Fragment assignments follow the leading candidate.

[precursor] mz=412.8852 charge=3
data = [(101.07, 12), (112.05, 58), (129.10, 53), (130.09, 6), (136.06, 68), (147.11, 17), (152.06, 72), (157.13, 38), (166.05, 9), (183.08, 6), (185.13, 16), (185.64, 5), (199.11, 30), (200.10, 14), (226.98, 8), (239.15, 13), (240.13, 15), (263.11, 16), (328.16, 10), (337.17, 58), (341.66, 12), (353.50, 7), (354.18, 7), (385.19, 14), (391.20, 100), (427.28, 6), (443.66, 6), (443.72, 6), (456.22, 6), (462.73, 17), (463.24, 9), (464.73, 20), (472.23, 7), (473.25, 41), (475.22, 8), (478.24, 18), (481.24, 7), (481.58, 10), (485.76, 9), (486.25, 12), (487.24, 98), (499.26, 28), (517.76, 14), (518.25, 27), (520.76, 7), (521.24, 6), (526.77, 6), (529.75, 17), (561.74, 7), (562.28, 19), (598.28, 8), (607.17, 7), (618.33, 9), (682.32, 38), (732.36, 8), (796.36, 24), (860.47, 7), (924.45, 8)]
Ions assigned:
- 147.11: y1 +K
- 682.32: y5
- 341.66: y5^2+
- 796.36: y6 +N
- 924.45: y7 +K
- 462.73: y7^2+
- 526.77: y8^2+ +Q
- 562.28: y9^2+ +A
- 185.13: b2 +LA
- 129.10: y1-H2O
- 130.09: y1-NH3
- 618.33: y5-CH4SO
- 732.36: y6-CH4SO
- 518.25: y8-NH3^2+
- 391.20: b7-H2O^2+
- 157.13: a2
- 101.07: immonium Q
Best candidate: LAQKNPM(ox)YQK
ID confidence: 99%
Modifications: oxidation on M7
Monoisotopic mass: 1235.6332 Da
Error: +0.4 ppm
Explained intensity: 35%
Cleavages seen: 6 of 9
Protein match: Splicing factor, proline- and glutamine-rich (SFPQ, P23246)
Residues whose order the peaks leave open: P6-Q9

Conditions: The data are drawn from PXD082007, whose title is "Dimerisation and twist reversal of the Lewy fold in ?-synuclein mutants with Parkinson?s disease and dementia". This sample is of Homo sapiens origin. Conditions of this sample: material: brain; extract: sarkosyl-insoluble fraction; method: label-free LC-MS/MS, Q Exactive Plus. The proteins were cleaved with trypsin. Note that fragmentation was by HCD.